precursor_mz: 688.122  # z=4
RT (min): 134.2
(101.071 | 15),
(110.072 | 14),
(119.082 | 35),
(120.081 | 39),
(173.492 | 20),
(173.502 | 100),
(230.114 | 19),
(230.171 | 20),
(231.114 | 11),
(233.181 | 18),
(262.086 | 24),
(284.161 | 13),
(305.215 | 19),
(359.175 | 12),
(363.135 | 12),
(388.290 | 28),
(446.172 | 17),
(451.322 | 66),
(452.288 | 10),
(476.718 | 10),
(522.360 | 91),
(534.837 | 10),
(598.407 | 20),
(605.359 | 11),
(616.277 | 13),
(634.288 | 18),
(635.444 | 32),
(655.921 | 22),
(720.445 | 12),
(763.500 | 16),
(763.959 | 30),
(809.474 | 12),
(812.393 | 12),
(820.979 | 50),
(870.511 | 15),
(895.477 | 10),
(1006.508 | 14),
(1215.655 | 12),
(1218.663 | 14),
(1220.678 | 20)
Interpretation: TC(cam)TTVAFTQVNSEDK(tmtpro)GALAK(tmtpro), 0.99
PTMs: carbamidomethylation on C2, a TMTpro tag on K15 and a TMTpro tag on K20 | Formula: C106[13C]14H199N27[15N]4O39S | Bonds covered: 13 of 19 | Order taken from the database: T1-C2, T4-A6, F7-Q9, G16-A17
Annotation: immonium Q = 101.071 | immonium F = 120.081 | int(TQ) = 230.114 | b(2) = 262.086 | whole tag = 305.215 | b(3) = 363.135 | b(4)-18 = 446.172 | y(1) = 451.322 | y(2) = 522.360 | y(6)(2+) = 598.407 | int(DK(tmtpro)G) = 605.359 | b(6)-18 = 616.277 | b(6) = 634.288 | y(3) = 635.444 | y(7)(2+) = 655.921 | y(8)(2+) = 720.445 | y(5) = 763.500 | y(9)(2+) = 763.959 | y(10)(2+) = 820.979 | y(11)(2+) = 870.511

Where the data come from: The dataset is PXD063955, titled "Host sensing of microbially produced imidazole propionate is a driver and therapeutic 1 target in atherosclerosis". The sample derives from Mus musculus. Enzyme: trypsin. Acquisition: HCD on Orbitrap Fusion.